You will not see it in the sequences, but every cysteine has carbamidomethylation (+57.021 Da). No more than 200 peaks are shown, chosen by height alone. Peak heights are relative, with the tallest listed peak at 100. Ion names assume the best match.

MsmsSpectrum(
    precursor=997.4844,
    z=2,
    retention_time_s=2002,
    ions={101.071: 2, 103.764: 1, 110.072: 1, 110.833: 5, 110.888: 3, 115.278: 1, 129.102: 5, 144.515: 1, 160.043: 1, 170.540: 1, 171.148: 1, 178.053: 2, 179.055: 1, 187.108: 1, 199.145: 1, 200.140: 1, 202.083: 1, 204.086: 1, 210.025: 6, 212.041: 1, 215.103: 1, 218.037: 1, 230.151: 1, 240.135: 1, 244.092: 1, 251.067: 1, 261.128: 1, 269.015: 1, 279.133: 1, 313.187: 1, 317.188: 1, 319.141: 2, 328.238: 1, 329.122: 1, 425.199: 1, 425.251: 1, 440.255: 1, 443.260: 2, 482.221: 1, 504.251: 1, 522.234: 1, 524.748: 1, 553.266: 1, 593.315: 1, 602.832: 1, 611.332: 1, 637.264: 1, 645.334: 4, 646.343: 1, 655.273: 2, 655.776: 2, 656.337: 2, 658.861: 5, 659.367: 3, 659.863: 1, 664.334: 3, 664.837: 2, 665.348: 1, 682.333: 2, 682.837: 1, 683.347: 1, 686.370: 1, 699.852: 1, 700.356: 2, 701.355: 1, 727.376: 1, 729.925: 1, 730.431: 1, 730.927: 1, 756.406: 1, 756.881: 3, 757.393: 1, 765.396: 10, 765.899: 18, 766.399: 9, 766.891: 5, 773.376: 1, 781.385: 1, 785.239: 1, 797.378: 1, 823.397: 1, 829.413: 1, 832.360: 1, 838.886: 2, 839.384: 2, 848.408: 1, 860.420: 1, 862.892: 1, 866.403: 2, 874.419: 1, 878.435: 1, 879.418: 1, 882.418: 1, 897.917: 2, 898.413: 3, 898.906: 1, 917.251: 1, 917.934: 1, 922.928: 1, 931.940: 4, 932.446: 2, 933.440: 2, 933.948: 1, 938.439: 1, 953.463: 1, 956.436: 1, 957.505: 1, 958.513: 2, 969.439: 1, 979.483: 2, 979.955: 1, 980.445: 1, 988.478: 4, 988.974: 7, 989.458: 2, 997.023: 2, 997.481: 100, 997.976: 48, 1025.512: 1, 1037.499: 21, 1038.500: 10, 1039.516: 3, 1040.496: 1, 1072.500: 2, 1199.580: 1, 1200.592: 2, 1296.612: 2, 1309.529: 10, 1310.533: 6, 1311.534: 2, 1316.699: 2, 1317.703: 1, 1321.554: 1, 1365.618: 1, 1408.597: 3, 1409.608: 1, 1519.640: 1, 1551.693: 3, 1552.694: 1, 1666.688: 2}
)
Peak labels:
101.071 imm. Q
200.140 b2
328.238 b3
425.251 b4-H2O
443.260 b4
611.332 b5-H2O
686.370 b6
700.356 y6-H2O
701.355 y6-H2O M+1
757.393 y7-H2O
781.385 b15 2+
838.886 b16 2+
839.384 b16 2+ M+1
860.420 b8
882.418 b17 2+
897.917 y17 2+
898.413 y17 2+ M+1
922.928 b18-H2O 2+
931.940 b18 2+
932.446 b18 2+ M+1
988.478 parent-H2O 2+
988.974 parent-NH3 2+
997.481 parent 2+
997.976 parent 2+ M+1
1365.618 y14
1551.693 y15
1552.694 y15 M+1
Putative peptide: KAKDWGSSSGSQGREDSVL (99%)
Modifications: none
Formula: C82H132N26O32
Calculated monoisotopic mass: 1992.9501 Da
Explained intensity: 45%
Cleavages seen: 10 of 18
Protein match: Disks large homolog 4 (DLG4, P78352)
Residues: 503-521
Species: Homo sapiens
Measured neutral mass: 1992.954 Da
Order not shown by the fragments: K1-A2, S9-E15

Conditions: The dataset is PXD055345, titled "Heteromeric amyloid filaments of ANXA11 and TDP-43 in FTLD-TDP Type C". The analysed material came from Homo sapiens. The sample: material: prefrontal cortex, sarkosyl-insoluble filament extract; clinical group: FTLD-TDP type C; extract: sarkosyl-insoluble, chymotrypsin digest; fraction: 1. Proteins were digested with chymotrypsin. MS2 spectra: HCD, acquired on Q Exactive Plus.